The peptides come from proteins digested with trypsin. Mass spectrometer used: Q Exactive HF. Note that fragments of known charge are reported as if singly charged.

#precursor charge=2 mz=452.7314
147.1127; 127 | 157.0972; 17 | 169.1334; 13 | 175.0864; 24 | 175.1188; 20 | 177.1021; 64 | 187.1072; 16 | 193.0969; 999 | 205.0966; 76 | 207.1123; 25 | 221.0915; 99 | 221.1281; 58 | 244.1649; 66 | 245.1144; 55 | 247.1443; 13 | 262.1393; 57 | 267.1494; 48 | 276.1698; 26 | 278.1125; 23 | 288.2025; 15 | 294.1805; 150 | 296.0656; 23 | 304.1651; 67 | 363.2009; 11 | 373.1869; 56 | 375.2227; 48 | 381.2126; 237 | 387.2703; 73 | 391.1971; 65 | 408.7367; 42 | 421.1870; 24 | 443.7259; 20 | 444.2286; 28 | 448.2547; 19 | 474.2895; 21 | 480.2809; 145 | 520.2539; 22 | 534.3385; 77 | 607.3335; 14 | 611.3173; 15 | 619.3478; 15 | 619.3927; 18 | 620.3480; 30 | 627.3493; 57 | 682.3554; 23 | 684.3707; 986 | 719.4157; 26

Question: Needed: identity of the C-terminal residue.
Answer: Lysine (K).

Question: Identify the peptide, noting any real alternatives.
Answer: GYGFVSFK (confidence 99%)

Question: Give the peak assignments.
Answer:
193.0969,a2
684.3707,y6
381.2126,y3
294.1805,y2
480.2809,y4
147.1127,y1
221.0915,b2
205.0966,int GF
304.1651,int GFV
391.1971,int GFVS
177.1021,int GF-28
627.3493,y5
276.1698,y2-18
278.1125,b3
443.7259,p-18^2
187.1072,int VS
247.1443,int FV
363.2009,y3-18